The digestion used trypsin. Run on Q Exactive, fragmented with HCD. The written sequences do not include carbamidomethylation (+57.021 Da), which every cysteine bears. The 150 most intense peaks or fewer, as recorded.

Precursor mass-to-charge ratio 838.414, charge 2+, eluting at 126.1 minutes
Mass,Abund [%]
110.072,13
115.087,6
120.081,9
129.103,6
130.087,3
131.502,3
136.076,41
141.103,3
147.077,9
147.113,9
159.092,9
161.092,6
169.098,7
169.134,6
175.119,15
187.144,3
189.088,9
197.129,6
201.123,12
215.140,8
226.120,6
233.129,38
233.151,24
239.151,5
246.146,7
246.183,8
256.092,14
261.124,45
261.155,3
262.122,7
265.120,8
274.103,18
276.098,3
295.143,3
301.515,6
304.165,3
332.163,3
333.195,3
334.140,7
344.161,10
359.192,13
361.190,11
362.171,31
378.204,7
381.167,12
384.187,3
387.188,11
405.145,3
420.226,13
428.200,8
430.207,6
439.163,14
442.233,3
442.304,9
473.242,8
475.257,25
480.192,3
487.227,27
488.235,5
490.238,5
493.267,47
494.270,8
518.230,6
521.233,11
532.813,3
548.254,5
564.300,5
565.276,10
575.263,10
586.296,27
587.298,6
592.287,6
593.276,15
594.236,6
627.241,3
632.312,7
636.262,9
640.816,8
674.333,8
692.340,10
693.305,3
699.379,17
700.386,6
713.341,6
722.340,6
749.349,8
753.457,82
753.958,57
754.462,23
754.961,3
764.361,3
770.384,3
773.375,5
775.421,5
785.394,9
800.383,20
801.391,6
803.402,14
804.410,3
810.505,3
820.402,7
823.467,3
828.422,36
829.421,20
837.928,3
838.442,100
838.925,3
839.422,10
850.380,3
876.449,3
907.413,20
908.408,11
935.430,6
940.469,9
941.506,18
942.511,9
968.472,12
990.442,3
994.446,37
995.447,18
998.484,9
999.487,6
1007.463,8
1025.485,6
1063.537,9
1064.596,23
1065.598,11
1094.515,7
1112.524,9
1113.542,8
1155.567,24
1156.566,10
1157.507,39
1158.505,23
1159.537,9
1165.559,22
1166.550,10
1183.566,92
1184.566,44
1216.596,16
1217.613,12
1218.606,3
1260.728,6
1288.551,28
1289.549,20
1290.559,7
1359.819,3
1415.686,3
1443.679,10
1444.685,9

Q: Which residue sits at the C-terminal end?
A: Leucine or isoleucine, symbol L/I.

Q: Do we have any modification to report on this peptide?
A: None to report.

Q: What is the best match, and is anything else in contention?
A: GWHPGPPAPAGSAPYTL
Probability correct: 0.99

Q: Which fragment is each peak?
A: 110.072 (immonium H), 136.076 (immonium Y), 159.092 (immonium W), 215.140 (y2-H2O), 226.120 (int(PAG)), 233.151 (y2), 332.163 (int(APY)), 344.161 (int(PYT-H2O)), 362.171 (int(PYT)), 378.204 (y3-H2O), 381.167 (b3), 384.187 (int(PAGSA)), 420.226 (int(PGPPA)), 475.257 (y4-H2O), 493.267 (y4), 494.270 (y4 isotope), 564.300 (y5), 592.287 (b13 2+), 640.816 (b14 2+), 713.341 (b15-H2O 2+), 722.340 (b15 2+), 800.383 (b8), 801.391 (b8 isotope), 876.449 (y9), 968.472 (b10), 1025.485 (b11), 1094.515 (b12-H2O), 1112.524 (b12), 1155.567 (a13), 1156.566 (a13 isotope), 1165.559 (b13-H2O), 1183.566 (b13), 1184.566 (b13 isotope), 1415.686 (a15), 1443.679 (b15), 1444.685 (b15 isotope)
Apparently also in the isolation window: GTDIMYSGTIDCWR, charge 2, m/z 837.87; its peaks: 175.119 (y1), 274.103 (b3), 387.188 (b4), 518.230 (b5), 907.413 (y7), 994.446 (y8), 1157.507 (y9), 1288.551 (y10)